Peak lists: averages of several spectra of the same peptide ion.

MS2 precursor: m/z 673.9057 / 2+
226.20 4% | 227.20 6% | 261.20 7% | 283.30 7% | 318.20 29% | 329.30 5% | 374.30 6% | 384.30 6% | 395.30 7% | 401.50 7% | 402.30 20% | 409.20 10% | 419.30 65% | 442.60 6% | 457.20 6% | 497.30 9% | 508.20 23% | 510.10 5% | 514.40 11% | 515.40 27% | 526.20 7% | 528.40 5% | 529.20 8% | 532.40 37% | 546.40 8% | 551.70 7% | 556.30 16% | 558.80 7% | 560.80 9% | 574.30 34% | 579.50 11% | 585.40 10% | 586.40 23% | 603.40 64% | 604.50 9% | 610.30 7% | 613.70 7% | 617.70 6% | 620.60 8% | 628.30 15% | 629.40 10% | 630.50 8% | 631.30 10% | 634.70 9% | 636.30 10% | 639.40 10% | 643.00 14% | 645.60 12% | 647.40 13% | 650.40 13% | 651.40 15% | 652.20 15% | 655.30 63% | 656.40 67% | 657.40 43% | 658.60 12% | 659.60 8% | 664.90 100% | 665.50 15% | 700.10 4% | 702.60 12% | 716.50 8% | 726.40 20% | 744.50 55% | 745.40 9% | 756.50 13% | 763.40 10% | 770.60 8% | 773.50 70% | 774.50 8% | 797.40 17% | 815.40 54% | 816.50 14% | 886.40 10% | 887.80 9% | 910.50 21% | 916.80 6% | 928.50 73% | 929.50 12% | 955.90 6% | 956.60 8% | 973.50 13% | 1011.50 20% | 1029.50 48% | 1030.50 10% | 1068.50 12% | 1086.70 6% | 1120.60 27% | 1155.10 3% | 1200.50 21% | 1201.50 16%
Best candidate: LLFSLVAALTGNK (probable)
Modifications: none
Theoretical neutral mass: 1345.7969 Da
Bonds covered: 10 of 12
Protein: Dolichyl-phosphate-mannose--protein mannosyltransferase 1 (ogm1, O13898)
Protein positions: 88-100
Taxon: Schizosaccharomyces pombe
Residues whose order the peaks leave open: V6-A7
Annotation: [(664.90, "precursor-H2O(2+)"), (928.50, "b9"), (773.50, "y8"), (419.30, "y4"), (603.40, "y6"), (744.50, "b7"), (815.40, "b8"), (1029.50, "b10"), (532.40, "y5"), (574.30, "b5"), (318.20, "y3"), (1120.60, "y11"), (586.40, "y6-NH3"), (910.50, "b9-H2O"), (1200.50, "b12"), (1011.50, "b10-H2O"), (726.40, "b7-H2O"), (797.40, "b8-H2O"), (1201.50, "b12 13C"), (556.30, "b5-H2O"), (816.50, "b8 13C"), (756.50, "y8-NH3"), (973.50, "y10"), (1068.50, "b11-H2O"), (929.50, "b9 13C"), (886.40, "y9"), (585.40, "y6-H2O"), (1030.50, "b10 13C"), (604.50, "y6 13C"), (560.80, "y11(2+)"), (745.40, "b7 13C"), (716.50, "a7"), (956.60, "y10-NH3"), (546.40, "a5"), (774.50, "y8 13C"), (261.20, "y2"), (227.20, "b2"), (1086.70, "b11"), (374.30, "b3")]

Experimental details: The sample comes from Schizosaccharomyces pombe. Method used for fragmentation: CID. MS2 resolution: low (0.5 m/z tolerance).